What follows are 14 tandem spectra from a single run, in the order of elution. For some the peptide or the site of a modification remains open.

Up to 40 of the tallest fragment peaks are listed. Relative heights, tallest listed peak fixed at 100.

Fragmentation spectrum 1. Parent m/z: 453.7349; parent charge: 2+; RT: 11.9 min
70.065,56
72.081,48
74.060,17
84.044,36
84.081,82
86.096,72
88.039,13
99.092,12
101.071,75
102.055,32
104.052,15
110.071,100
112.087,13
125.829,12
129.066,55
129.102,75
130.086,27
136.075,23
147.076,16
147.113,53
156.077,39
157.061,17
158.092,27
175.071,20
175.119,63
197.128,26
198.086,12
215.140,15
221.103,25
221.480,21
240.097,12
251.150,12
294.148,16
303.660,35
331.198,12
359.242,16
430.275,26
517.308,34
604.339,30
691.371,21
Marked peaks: 86.096 is immonium L/I, 101.071 is a2+, 112.087 is immonium R-NH3, 129.066 is b2+, 158.092 is y1-NH3+, 175.119 is y1+, 198.086 is b3-H2O+, 359.242 is y3+, 430.275 is y4+, 517.308 is y5+, 604.339 is y6+, 691.371 is y7+
Rank 1: GASSSSALAR (prob. 0.99)
Mods: none
Intensity explained: 34%
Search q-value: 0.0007
Residues the ladder does not order: G1-A2, L8-A9

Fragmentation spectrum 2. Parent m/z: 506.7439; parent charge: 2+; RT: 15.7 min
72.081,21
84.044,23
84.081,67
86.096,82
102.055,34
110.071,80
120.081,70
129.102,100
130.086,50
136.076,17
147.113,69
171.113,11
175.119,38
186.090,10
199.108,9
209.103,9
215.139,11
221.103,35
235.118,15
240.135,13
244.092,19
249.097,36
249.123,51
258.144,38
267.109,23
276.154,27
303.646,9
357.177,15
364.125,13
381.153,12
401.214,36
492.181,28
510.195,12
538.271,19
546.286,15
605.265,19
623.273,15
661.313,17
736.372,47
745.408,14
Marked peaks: 84.044 is immonium E-H2O, 102.055 is immonium E, 110.071 is immonium H, 120.081 is immonium F, 175.119 is y1+, 249.123 is a2+, 401.214 is y3+, 538.271 is y4+, 736.372 is y6+
Rank 1: FEPTHPER (prob. 0.99)
Mods: none
Intensity explained: 32%
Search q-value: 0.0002
Residues the ladder does not order: F1-E2, P3-T4, P6-E7

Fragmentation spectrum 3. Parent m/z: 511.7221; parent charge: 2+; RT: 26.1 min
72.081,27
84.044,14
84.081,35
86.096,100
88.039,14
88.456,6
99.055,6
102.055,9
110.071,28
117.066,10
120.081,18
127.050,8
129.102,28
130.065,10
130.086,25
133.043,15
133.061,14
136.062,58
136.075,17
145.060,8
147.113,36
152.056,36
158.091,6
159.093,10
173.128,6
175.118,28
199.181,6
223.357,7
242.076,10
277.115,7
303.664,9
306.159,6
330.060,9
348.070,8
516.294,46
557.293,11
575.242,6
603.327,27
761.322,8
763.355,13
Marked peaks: 86.096 is immonium L/I, 88.039 is immonium D, 117.066 is a2+, 127.050 is b2-H2O+, 133.043 is immonium C(cam), 145.060 is b2+, 158.091 is y1-NH3+, 175.118 is y1+, 242.076 is b3-H2O+, 306.159 is y2+, 516.294 is y4+, 603.327 is y5+, 763.355 is y6+
Rank 1: GSDC(+57.02)SPIMR (prob. 0.99)
Mods: carbamidomethylation on C4
Intensity explained: 39%
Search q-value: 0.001
Residues the ladder does not order: G1-S2, P6-I7

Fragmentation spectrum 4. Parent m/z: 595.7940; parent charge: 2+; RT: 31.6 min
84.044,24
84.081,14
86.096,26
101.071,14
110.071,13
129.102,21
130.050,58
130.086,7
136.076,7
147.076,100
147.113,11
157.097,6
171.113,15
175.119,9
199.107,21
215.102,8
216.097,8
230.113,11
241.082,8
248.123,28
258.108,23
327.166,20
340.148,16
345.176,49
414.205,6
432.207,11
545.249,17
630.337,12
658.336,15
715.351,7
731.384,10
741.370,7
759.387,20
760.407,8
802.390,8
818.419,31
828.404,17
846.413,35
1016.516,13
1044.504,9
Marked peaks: 84.044 is immonium E-H2O, 86.096 is immonium L/I, 101.071 is immonium Q, 130.050 is y1-NH3+, 147.076 is y1+, 171.113 is int PT-CO, 199.107 is int PT, 230.113 is y2-H2O+, 248.123 is y2+, 258.108 is int EQ, 327.166 is y3-H2O+, 345.176 is y3+, 414.205 is b3+, 432.207 is y4+, 545.249 is b4+, 630.337 is a5+, 658.336 is b5+, 731.384 is a6+, 741.370 is b6-H2O+, 759.387 is b6+, 818.419 is a7+, 828.404 is b7-H2O+, 846.413 is b7+, 1016.516 is a9+, 1044.504 is b9+
Rank 1: REQMLTSPTQ (prob. 0.99)
Mods: none
Intensity explained: 79%
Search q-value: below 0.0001
Residues the ladder does not order: R1-Q3

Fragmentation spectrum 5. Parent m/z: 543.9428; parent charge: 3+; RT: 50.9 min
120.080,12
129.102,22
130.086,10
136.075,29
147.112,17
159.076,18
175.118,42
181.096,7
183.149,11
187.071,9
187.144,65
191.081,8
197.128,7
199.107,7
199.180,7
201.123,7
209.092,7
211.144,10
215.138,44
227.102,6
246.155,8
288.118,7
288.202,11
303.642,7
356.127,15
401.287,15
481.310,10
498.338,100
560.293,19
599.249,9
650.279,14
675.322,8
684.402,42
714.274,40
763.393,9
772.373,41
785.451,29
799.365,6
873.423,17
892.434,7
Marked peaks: 159.076 is int TG, 175.118 is y1+, 183.149 is int PL-CO, 187.071 is int GE, 187.144 is int IT-CO, 197.128 is int IT-H2O, 199.107 is a2+, 209.092 is b2-H2O+, 211.144 is int PL, 215.138 is int IT, 227.102 is b2+, 288.118 is int TGE, 288.202 is y2+, 356.127 is b3-H2O+, 401.287 is y3+, 481.310 is y4-NH3+, 498.338 is y4+, 599.249 is b5-H2O+, 684.402 is y6+, 714.274 is b6-H2O+, 785.451 is y7+
Rank 1: EPM(+15.99)KDDITGEPLIR (prob. 0.99)
Mods: oxidation on M3
Intensity explained: 66%
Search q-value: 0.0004
Residues the ladder does not order: E1-P2, M3-I7, G9-E10

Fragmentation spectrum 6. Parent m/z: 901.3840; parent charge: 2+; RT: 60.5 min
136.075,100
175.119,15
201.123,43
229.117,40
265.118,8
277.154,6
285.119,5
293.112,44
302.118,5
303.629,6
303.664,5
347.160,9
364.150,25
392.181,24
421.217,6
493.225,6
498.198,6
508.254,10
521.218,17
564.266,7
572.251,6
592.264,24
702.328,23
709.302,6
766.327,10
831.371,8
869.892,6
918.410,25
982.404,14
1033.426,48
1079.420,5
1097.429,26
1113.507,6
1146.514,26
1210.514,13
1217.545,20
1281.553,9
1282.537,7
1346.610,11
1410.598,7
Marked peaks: 136.075 is immonium Y, 175.119 is y1+, 201.123 is a2+, 229.117 is b2+, 265.118 is int YE-CO, 277.154 is int LY, 293.112 is int YE, 364.150 is int YEA, 392.181 is b3+, 421.217 is y3-CH4SO+, 493.225 is a4+, 508.254 is y4-CH4SO+, 521.218 is b4+, 564.266 is a5+, 572.251 is y4+, 592.264 is b5+, 702.328 is y6-CH4SO+, 709.302 is y5+, 766.327 is y6+, 831.371 is y7-CH4SO+, 918.410 is y8-CH4SO+, 982.404 is y8+, 1033.426 is y9-CH4SO+, 1079.420 is y9-H2O+, 1097.429 is y9+, 1146.514 is y10-CH4SO+, 1210.514 is y10+, 1217.545 is y11-CH4SO+, 1281.553 is y11+, 1410.598 is y12+
Rank 1: DLYEAIDSEGHSYM(+15.99)R (prob. 0.99)
Mods: oxidation on M14
Intensity explained: 90%
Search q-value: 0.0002
Residues the ladder does not order: D1-L2, S8-E9, S12-M14

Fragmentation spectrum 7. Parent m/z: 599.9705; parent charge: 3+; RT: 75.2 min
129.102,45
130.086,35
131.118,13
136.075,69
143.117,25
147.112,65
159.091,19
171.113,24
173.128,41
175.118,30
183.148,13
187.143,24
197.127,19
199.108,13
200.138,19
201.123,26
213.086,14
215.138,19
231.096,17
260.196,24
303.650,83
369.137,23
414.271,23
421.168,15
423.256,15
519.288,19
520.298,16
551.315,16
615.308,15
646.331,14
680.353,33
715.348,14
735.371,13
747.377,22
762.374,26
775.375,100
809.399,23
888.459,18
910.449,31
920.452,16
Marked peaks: 129.102 is y1-H2O+, 130.086 is y1-NH3+, 136.075 is immonium Y, 147.112 is y1+, 187.143 is int LT-CO, 197.127 is int LT-H2O, 200.138 is a2+, 213.086 is int TE-H2O, 215.138 is int LT, 231.096 is int TE, 260.196 is y2+, 421.168 is int EQY, 423.256 is y3+, 551.315 is y4+, 646.331 is b5+, 680.353 is y5+, 747.377 is a6+, 775.375 is b6+, 809.399 is y6+, 888.459 is b7+, 910.449 is y7+
Rank 1: NLRDFELTEEQYIK (prob. 0.99)
Mods: none
Intensity explained: 58%
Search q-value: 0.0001
Residues the ladder does not order: N1-F5

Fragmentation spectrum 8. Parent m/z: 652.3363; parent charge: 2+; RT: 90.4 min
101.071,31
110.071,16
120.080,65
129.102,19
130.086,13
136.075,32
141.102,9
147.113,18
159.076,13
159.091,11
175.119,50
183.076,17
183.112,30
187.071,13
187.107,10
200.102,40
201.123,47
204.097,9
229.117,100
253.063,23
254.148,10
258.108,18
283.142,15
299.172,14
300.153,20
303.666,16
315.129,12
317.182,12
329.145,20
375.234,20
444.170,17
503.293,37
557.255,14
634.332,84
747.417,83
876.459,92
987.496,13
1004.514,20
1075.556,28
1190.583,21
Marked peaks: 101.071 is immonium Q, 159.076 is int DA-CO, 175.119 is y1+, 187.071 is int DA, 200.102 is int AQ, 201.123 is a2+, 229.117 is b2+, 258.108 is int QE, 300.153 is b3+, 315.129 is int DAQ, 329.145 is int AQE, 375.234 is y3+, 444.170 is int DAQE, 503.293 is y4+, 557.255 is b5+, 634.332 is y5+, 747.417 is y6+, 876.459 is y7+, 987.496 is y8-NH3+, 1004.514 is y8+, 1075.556 is y9+, 1190.583 is y10+
Rank 1: IDAQEIMQSLR (prob. 0.99)
Mods: none
Intensity explained: 70%
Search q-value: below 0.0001
Residues the ladder does not order: S9-L10

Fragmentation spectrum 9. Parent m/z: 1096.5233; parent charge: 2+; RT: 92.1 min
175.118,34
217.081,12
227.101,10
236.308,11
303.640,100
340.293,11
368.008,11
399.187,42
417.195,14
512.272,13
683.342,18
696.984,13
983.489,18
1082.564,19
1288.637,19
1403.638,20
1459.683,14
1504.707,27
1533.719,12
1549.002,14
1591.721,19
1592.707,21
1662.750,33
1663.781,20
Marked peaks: 175.118 is y1+, 217.081 is b2+, 399.187 is b4-H2O+, 417.195 is b4+, 512.272 is b5-H2O+, 983.489 is y9+, 1288.637 is y12+, 1403.638 is y13+, 1504.707 is y14+, 1591.721 is y15+, 1662.750 is y16+
Rank 1: DTLSIASTDSFASAAELAEHR (prob. 0.90)
Mods: none
Intensity explained: 48%
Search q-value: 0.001
Residues the ladder does not order: D1-T2, L3-S4, S10-A12, S13-H20

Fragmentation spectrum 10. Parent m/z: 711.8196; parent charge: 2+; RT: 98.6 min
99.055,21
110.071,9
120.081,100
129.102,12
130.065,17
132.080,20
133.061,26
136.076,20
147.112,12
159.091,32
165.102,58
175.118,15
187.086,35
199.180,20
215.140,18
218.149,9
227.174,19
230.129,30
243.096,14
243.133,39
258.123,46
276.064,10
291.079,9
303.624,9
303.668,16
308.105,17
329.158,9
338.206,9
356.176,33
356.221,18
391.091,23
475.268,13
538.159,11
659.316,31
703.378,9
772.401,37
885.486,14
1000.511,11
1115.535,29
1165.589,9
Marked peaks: 120.081 is immonium F, 136.076 is immonium Y, 175.118 is y1+, 308.105 is b2+, 391.091 is int C(+57.02)DD, 538.159 is b4+, 659.316 is y5+, 772.401 is y6+, 885.486 is y7+, 1000.511 is y8+, 1115.535 is y9+
Rank 1: FC(+57.02)DDILSSYFR (prob. 0.99)
Mods: carbamidomethylation on C2
Intensity explained: 35%
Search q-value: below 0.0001
Residues the ladder does not order: F1-C2, S7-F10

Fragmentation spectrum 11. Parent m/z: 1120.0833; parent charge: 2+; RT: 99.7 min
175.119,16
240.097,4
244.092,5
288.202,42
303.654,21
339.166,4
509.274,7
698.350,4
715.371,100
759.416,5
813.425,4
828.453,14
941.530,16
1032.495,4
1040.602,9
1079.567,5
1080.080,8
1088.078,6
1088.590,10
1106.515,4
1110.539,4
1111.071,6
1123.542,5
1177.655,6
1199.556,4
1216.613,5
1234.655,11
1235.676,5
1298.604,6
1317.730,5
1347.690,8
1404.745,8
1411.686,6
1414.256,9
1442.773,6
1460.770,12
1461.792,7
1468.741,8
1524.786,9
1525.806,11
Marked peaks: 175.119 is y1+, 288.202 is y2+, 339.166 is b4-H2O+, 509.274 is b6-H2O+, 698.350 is y6-NH3+, 715.371 is y6+, 828.453 is y7+, 941.530 is y8+, 1040.602 is y9+, 1088.078 is precursor-CH4SO++, 1111.071 is precursor-H2O++, 1177.655 is y10+, 1199.556 is b12+, 1298.604 is b13+, 1404.745 is y13-CH4SO+, 1411.686 is b14+, 1468.741 is y13+, 1524.786 is b15+
Rank 1: EIGGLGMLSM(+15.99)GHVLIPQSDLR (prob. 0.45); ELGGLGMLSM(+15.99)GHVLIPQSDLR (prob. 0.45)
The I/L forms fit the peaks equally well.

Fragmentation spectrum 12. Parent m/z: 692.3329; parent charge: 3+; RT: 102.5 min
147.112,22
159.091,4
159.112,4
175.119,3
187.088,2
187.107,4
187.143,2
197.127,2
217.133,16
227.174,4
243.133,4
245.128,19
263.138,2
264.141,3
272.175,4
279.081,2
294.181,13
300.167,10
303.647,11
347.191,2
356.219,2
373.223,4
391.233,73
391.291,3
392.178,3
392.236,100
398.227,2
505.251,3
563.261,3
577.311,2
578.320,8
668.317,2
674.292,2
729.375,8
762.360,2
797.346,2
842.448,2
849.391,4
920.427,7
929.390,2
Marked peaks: 147.112 is y1+, 279.081 is b2+, 347.191 is y3+, 505.251 is b4+, 563.261 is y5+, 668.317 is b5+, 674.292 is y6-NH3+, 762.360 is y7+, 849.391 is y8+, 920.427 is y9+, 929.390 is b7+
Rank 1: MM(+15.99)ILYC(+57.02)TLLASAQSEAEK (prob. 0.50); M(+15.99)MILYC(+57.02)TLLASAQSEAEK (prob. 0.40)
Same sequence; the site is what is uncertain.

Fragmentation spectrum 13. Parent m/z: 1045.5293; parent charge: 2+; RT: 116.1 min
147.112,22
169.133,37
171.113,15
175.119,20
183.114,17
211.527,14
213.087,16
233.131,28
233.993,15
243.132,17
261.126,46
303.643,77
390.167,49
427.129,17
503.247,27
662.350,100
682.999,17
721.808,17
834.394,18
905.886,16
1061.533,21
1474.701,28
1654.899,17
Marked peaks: 147.112 is y1+, 171.113 is int LG, 213.087 is int DP, 233.131 is a2+, 243.132 is int IE, 261.126 is b2+, 390.167 is b3+, 503.247 is b4+, 662.350 is y6+, 834.394 is y8+, 1061.533 is y10+, 1474.701 is y14+
Rank 1: M(+15.99)IELLADNINLGDPSSMLK (prob. 0.90)
Mods: oxidation on M1
Intensity explained: 59%
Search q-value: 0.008
Residues the ladder does not order: M1-I2, A6-I9, N10-L11, G12-D13, P14-L18

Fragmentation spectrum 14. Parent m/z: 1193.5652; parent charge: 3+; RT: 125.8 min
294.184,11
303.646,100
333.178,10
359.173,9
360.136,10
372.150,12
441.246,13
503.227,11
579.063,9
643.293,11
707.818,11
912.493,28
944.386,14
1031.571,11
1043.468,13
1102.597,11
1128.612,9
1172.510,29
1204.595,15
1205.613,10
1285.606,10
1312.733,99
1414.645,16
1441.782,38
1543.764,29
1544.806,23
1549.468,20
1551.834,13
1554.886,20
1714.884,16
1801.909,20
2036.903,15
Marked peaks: 294.184 is y2+, 360.136 is int TEE, 441.246 is y3+, 503.227 is b5+, 643.293 is b13++, 707.818 is b14++, 912.493 is y7+, 944.386 is b10+, 1043.468 is b11+, 1172.510 is b12+, 1204.595 is y9+, 1285.606 is b13+, 1414.645 is b14+, 1543.764 is y12+
Rank 1: SRGSDSPAADVEIEYVTEEPEIYEPNFIFFK (prob. 0.90)
Mods: none
Intensity explained: 33%
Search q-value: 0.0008
Residues the ladder does not order: S1-D5, S6-D10, Y15-E19, P20-I22, Y23-E24, P25-I28, F30-K31

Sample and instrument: Species in the dataset: Caenorhabditis elegans and Homo sapiens. Digestion of the proteins employed trypsin. Fragmentation by HCD; spectra measured on Q Exactive HF.